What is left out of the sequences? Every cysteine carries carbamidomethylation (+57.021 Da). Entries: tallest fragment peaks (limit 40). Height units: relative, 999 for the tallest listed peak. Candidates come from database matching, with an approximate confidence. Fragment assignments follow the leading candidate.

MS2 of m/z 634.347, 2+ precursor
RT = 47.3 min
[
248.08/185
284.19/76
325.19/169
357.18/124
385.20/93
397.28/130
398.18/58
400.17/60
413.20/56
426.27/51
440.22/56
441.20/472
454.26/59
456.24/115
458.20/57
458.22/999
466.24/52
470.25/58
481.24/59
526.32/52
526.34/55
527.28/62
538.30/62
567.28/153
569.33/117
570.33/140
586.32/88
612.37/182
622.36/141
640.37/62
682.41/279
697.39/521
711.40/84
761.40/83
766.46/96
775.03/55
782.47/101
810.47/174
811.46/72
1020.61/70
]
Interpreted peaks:
y(2)	248.08
b(3)	284.19
internal PLN	325.19
internal LQD	357.18
b(4)	397.28
internal ALLQ	426.27
y(4)-H2O	440.22
y(4)-NH3	441.20
y(4)	458.22
a(6)	612.37
b(6)-H2O	622.36
b(6)	640.37
b(7)	697.39
a(8)	782.47
b(8)	810.47
b(10)	1020.61
Matches:
  VALLQDGIPLND 99%
Modifications: none | Share of listed intensity explained: 63% | Backbone bonds with an ion: 6 of 11 | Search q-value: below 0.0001 | Organism: Caulobacter vibrioides | Cleavage: one end was not made by the enzyme | Order not shown by the fragments: V1-L3, Q5-D6, P9-L10, N11-D12

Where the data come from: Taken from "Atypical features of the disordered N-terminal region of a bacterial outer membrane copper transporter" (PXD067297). Origin (species): Caulobacter vibrioides NA1000. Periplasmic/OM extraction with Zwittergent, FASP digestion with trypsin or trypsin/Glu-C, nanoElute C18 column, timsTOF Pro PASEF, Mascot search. The sample: strain: NA1000; medium: PYE. Enzyme used for proteolysis: trypsin. Instrument for these spectra: timsTOF Pro.